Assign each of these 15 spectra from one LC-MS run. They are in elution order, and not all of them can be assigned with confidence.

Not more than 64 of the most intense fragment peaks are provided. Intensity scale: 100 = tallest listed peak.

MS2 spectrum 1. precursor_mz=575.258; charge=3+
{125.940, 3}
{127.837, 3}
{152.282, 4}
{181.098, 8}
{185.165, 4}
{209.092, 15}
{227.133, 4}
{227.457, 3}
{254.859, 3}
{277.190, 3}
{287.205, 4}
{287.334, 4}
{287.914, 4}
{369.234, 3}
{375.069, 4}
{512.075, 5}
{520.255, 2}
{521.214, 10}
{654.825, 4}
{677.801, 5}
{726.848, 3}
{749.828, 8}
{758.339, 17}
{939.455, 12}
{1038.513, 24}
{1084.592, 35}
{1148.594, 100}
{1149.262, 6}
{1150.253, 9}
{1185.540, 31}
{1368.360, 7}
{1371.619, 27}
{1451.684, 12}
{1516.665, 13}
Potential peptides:
- [-17.0265]-QPGSWM[+15.9949]PRDGKSHNQ | 0.90
Elemental formula: C72H106N24O24S | Organism: Homo sapiens
Assignments: 181.098 (a2), 209.092 (b2), 521.214 (b5-H2O), 677.801 (y11-NH3++), 749.828 (y13-NH3++), 758.339 (y13++), 1038.513 (y9), 1185.540 (y10), 1371.619 (y11)

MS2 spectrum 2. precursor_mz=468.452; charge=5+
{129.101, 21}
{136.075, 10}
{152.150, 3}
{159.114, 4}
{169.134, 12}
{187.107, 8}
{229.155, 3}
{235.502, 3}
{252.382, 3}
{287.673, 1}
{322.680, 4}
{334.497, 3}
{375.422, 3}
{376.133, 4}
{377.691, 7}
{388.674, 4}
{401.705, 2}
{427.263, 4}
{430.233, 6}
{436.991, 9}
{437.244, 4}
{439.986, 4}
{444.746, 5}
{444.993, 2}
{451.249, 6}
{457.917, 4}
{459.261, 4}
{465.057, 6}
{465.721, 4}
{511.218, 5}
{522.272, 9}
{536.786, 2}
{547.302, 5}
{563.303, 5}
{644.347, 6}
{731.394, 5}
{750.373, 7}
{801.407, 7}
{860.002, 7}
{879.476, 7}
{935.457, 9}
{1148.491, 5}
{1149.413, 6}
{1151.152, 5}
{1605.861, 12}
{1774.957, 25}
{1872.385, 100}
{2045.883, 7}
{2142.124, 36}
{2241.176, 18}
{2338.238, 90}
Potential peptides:
- PVYRQPPESLKLEAGDKKPDA | 0.90
Elemental formula: C104H168N28O33 | Organism: Homo sapiens
Assignments: 136.075 (imm Y), 169.134 (a2), 322.680 (b5++), 430.233 (y4), 457.917 (y13+++), 465.057 (p-NH3^5), 465.721 (y9++), 522.272 (y10++), 644.347 (b5), 801.407 (y8), 2142.124 (y19), 2241.176 (y20), 2338.238 (p)

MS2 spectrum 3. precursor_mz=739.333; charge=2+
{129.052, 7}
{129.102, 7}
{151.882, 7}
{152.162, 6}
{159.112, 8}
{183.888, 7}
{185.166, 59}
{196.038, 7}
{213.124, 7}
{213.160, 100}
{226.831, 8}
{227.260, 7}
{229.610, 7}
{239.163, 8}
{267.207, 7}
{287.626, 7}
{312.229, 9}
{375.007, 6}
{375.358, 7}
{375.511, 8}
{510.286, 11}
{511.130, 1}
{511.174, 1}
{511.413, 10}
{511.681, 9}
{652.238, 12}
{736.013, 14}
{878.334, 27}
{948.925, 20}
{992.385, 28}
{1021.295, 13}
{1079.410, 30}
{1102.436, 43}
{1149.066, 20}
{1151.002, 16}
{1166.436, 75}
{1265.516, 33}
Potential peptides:
- VLVSSGGPEGHYEM[+15.9949] | 0.90
Elemental formula: C63H96N16O23S | Organism: Homo sapiens
Assignments: 185.166 (a2), 213.160 (b2), 312.229 (b3), 652.238 (y5), 878.334 (y7), 992.385 (y9), 1079.410 (y10), 1102.436 (y11-CH4SO), 1166.436 (y11), 1265.516 (y12)

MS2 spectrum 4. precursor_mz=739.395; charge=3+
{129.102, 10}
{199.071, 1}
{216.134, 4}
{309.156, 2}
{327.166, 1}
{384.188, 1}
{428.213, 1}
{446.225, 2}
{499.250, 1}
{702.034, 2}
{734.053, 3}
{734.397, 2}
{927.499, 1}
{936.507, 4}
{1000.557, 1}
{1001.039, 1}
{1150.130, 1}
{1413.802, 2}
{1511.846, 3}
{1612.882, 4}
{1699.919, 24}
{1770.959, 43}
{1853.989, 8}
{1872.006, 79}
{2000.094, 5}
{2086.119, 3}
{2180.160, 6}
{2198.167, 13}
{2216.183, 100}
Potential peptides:
- [+42.0106]-SSKTASTNNIAQARRTVQQL | 0.90
Elemental formula: C90H158N32O33 | Organism: Homo sapiens
Assignments: 199.071 (b2-H2O), 216.134 (internal SK), 327.166 (b3-H2O), 428.213 (b4-H2O), 446.225 (b4), 499.250 (b5-H2O), 927.499 (y17-H2O++), 936.507 (y17++), 1000.557 (y18++), 1511.846 (y13), 1612.882 (y14), 1699.919 (y15), 1770.959 (y16), 1853.989 (y17-H2O), 1872.006 (y17), 2000.094 (y18), 2216.183 (p)

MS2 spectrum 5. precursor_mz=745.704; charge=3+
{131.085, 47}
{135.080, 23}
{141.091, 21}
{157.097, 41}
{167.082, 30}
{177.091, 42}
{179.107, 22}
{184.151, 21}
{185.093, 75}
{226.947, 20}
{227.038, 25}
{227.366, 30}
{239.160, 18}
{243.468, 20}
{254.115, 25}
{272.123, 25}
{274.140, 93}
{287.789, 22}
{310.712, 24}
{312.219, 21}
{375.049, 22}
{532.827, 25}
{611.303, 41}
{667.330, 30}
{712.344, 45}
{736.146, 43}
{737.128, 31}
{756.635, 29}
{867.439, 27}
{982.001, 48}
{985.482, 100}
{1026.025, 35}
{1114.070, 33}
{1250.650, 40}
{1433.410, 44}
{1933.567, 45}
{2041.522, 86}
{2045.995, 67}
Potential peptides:
- PSSPPTKALNGAEPNYHSLPSA | 0.60
- other | 0.40
Assignments: 157.097 (a2), 167.082 (b2-H2O), 177.091 (y2), 185.093 (b2), 254.115 (b3-H2O), 272.123 (b3), 274.140 (y3), 611.303 (y6), 712.344 (internal PNYHSL), 985.482 (y9), 1026.025 (y20++), 1250.650 (b13)

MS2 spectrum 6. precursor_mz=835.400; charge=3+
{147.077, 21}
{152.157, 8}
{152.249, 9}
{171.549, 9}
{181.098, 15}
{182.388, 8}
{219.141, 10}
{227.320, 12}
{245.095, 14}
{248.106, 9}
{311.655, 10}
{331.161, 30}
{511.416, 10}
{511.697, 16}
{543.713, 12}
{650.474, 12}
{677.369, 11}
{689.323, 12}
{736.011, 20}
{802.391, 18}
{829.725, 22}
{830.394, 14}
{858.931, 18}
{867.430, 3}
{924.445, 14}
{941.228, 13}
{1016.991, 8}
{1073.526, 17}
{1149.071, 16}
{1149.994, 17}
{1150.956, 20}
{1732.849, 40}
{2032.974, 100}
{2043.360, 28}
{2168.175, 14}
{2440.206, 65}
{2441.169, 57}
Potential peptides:
- M[+15.9949]PNLNADQRNGFIQSLKDDPSQ | 0.90
Elemental formula: C104H166N32O38S | Organism: Staphylococcus aureus
Assignments: 147.077 (y1), 181.098 (b2-CH4SO), 245.095 (b2), 331.161 (y3), 689.323 (y6), 802.391 (y7), 829.725 (p-NH3+++), 924.445 (y16++), 1016.991 (y18++), 1073.526 (y19++), 1732.849 (y15), 2032.974 (y18)

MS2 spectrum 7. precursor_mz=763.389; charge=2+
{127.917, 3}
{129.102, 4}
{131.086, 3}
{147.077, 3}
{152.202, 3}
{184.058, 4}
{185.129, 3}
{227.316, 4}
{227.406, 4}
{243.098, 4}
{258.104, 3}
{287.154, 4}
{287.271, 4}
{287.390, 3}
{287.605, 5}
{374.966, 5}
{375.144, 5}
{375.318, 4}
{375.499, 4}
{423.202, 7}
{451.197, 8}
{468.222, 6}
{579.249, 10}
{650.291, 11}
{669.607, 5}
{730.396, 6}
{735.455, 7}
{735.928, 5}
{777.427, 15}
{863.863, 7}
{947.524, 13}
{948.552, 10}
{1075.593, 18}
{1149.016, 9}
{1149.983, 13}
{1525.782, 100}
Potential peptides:
- [+42.0106]-AEAHQAVGFRPSLT | 0.90
Elemental formula: C67H104N20O21 | Organism: Homo sapiens
Assignments: 243.098 (b2), 423.202 (a4), 451.197 (b4), 468.222 (b9-H2O++), 579.249 (b5), 650.291 (b6), 777.427 (y7), 1075.593 (y10), 1525.782 (p)

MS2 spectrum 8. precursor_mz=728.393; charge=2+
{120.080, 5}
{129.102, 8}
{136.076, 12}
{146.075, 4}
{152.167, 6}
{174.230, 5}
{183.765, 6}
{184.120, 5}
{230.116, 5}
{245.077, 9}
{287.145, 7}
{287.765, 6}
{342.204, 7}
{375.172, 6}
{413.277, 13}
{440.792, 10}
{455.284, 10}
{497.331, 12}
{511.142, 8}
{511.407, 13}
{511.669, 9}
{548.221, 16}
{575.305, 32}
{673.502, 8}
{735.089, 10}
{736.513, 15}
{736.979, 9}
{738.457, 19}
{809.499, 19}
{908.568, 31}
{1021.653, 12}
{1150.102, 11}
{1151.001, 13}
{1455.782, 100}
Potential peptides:
- [+42.0106]-AGRGKLIAVIGDED | 0.90
Elemental formula: C62H106N18O22 | Organism: Homo sapiens
Assignments: 245.077 (y2-H2O), 548.221 (y5), 738.457 (b7), 809.499 (b8), 908.568 (b9), 1021.653 (b10), 1455.782 (p)

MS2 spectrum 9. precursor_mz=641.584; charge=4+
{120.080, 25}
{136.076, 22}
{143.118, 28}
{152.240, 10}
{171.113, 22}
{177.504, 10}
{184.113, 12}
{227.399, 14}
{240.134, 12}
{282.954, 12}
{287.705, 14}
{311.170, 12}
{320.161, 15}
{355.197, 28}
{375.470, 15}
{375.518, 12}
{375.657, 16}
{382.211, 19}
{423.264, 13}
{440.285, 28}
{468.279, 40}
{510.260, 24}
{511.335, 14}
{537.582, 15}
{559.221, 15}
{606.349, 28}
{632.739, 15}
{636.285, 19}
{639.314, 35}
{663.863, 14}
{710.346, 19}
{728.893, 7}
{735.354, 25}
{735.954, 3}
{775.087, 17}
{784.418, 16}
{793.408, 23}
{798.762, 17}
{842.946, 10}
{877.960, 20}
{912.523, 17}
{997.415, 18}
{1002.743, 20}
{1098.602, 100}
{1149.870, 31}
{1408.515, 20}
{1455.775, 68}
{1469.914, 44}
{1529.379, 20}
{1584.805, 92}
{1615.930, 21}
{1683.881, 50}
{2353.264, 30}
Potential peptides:
- AVPAAAAQEAVEEDIPIAKERTHF | 0.90
Elemental formula: C113H179N31O37 | Organism: Homo sapiens
Assignments: 120.080 (imm F), 143.118 (a2), 171.113 (b2), 240.134 (internal PAA), 311.170 (internal PAAA), 382.211 (internal PAAAA), 606.349 (y10++), 663.863 (y11++), 877.960 (y15++), 1098.602 (y9), 1455.775 (y12), 1584.805 (y13), 1683.881 (y14)

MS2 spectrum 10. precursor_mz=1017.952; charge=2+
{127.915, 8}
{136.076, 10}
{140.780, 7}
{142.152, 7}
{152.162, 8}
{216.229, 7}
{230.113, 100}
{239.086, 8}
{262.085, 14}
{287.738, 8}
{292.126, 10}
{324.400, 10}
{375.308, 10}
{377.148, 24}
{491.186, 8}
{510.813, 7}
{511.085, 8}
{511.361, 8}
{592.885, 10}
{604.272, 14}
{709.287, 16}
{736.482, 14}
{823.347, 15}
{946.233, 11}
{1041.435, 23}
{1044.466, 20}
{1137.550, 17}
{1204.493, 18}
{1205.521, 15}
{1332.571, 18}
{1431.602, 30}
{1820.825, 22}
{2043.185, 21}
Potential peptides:
- HDEAQQNAFYQVLNM[+15.9949]PN | 0.99
Elemental formula: C87H127N25O30S | Organism: Staphylococcus aureus
Assignments: 136.076 (imm Y), 230.113 (y2), 262.085 (internal NM[+15.9949]), 292.126 (internal YQ), 377.148 (y3), 491.186 (y4), 604.272 (y5), 709.287 (b6), 823.347 (b7), 1041.435 (b9), 1204.493 (b10), 1332.571 (b11), 1431.602 (b12)

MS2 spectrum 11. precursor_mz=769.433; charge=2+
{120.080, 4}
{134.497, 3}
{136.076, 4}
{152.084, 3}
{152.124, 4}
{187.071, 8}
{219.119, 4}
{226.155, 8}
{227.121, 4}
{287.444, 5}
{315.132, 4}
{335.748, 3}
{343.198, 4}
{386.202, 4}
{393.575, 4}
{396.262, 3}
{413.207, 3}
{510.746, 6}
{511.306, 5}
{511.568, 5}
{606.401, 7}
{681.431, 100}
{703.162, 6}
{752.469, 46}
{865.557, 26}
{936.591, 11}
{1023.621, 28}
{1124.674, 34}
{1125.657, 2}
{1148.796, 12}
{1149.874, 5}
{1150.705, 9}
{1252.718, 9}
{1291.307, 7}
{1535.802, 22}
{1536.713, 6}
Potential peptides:
- GEVGATSALAPKIGPLG | 0.99
Elemental formula: C68H116N18O22 | Organism: Homo sapiens
Assignments: 187.071 (b2), 226.155 (internal PK), 343.198 (y4), 396.262 (internal PKIG), 606.401 (internal PKIGPL), 681.431 (y7), 752.469 (y8), 865.557 (y9), 936.591 (y10), 1023.621 (y11), 1124.674 (y12), 1252.718 (y14)

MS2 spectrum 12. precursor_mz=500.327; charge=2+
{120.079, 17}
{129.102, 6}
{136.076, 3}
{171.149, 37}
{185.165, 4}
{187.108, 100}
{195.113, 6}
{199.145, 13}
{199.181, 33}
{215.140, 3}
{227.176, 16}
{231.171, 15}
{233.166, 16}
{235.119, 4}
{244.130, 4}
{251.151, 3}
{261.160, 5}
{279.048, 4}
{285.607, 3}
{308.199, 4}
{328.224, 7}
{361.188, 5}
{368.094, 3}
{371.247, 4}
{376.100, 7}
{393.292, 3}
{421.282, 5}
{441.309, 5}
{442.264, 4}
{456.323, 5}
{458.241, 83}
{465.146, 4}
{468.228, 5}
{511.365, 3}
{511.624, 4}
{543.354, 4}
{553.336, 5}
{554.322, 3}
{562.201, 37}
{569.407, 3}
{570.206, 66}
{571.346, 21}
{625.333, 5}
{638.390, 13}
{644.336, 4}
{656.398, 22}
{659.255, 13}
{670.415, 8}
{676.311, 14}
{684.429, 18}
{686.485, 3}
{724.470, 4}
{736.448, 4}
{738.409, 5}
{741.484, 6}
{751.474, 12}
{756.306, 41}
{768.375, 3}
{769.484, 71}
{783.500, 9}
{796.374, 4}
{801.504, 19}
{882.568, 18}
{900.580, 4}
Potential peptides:
- VVDKTLLLV | 0.99
Elemental formula: C47H86N10O13 | Organism: Homo sapiens
Assignments: 171.149 (a2), 199.145 (b2), 231.171 (y2), 328.224 (internal TLL), 441.309 (internal TLLL), 442.264 (b4), 456.323 (internal KTLL), 638.390 (b6-H2O), 656.398 (b6), 686.485 (y6), 741.484 (a7), 751.474 (b7-H2O), 769.484 (b7), 783.500 (y7-H2O), 801.504 (y7), 882.568 (b8), 900.580 (y8)

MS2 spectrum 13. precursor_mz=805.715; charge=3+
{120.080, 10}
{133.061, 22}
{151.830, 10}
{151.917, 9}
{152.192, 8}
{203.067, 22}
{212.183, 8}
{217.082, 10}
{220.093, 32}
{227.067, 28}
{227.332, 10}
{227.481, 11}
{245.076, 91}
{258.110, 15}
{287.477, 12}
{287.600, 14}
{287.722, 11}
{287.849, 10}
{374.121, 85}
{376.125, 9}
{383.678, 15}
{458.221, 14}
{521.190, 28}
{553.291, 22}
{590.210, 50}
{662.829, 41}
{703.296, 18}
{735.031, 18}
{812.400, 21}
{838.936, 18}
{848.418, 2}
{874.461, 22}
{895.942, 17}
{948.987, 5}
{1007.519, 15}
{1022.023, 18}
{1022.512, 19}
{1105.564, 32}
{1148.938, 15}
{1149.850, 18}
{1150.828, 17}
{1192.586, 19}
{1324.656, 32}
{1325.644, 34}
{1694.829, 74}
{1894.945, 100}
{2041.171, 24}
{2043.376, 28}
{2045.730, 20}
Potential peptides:
- [+42.0106]-SDEFSLADALPEHSPAKTSAVSN | 0.90
Elemental formula: C103H159N27O40 | Organism: Homo sapiens
Assignments: 120.080 (imm F), 133.061 (y1), 203.067 (y2-NH3), 217.082 (a2), 220.093 (y2), 227.067 (b2-H2O), 245.076 (b2), 258.110 (internal ADA), 374.121 (b3), 521.190 (b4), 590.210 (b5-H2O), 662.829 (y13++), 703.296 (b6-H2O), 812.400 (y16++), 874.461 (y9), 895.942 (y18-NH3++), 1324.656 (y13), 1694.829 (y17), 1894.945 (y19)

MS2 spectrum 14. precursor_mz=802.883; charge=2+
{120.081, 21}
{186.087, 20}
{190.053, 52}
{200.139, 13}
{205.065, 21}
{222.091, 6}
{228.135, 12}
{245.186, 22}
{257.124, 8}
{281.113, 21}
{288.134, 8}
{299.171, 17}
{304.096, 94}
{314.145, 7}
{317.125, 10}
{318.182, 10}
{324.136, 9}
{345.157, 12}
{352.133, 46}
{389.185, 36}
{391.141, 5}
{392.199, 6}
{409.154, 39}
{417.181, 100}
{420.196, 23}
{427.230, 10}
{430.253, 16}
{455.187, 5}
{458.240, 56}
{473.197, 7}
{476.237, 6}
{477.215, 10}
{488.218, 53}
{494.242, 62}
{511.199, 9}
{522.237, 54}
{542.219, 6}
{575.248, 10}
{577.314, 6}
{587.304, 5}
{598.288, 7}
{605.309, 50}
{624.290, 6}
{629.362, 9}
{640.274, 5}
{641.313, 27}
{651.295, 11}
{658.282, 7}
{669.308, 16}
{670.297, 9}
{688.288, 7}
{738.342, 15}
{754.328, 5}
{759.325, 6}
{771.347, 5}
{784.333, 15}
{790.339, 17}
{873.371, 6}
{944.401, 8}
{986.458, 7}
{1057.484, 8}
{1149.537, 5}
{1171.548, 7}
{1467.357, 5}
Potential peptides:
- [+42.0106]-M[+15.9949]NLASQSGEAGAGQLL | 0.99
Elemental formula: C65H109N19O26S | Organism: Homo sapiens
Assignments: 186.087 (internal GAG), 190.053 (b1), 245.186 (y2), 257.124 (internal AGQ), 299.171 (internal NLA), 304.096 (b2), 314.145 (internal GAGQ), 389.185 (a3), 417.181 (b3), 488.218 (b4), 575.248 (b5), 629.362 (y7), 790.339 (b7)

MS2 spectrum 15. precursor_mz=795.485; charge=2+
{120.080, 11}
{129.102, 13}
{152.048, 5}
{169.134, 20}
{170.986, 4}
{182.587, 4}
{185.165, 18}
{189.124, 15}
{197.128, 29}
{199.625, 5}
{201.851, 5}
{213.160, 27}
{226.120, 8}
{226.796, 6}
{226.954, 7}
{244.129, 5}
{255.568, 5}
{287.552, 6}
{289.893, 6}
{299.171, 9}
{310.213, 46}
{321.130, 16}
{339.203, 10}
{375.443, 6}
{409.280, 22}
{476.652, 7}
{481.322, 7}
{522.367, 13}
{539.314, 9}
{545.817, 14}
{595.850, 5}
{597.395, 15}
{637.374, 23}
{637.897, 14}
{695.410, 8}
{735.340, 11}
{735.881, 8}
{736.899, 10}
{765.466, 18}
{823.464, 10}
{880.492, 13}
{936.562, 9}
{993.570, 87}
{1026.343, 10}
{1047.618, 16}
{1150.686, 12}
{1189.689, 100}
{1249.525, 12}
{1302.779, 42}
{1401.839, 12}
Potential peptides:
- LDKPQLQGIPVLVLG | 0.99
Elemental formula: C74H128N18O20
Assignments: 169.134 (internal PV-CO), 185.165 (internal VL-CO), 189.124 (y2), 197.128 (internal PV), 213.160 (internal VL), 226.120 (internal PQ), 244.129 (internal DK), 299.171 (internal LQG), 310.213 (internal IPV), 339.203 (b3-H2O), 409.280 (internal PVLV), 522.367 (internal PVLVL), 545.817 (b10++), 597.395 (y6), 695.410 (b6), 823.464 (b7), 880.492 (b8), 993.570 (b9), 1189.689 (b11), 1302.779 (b12), 1401.839 (b13)

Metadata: The sample material stems from Homo sapiens. These are peptides measured without any protease digest.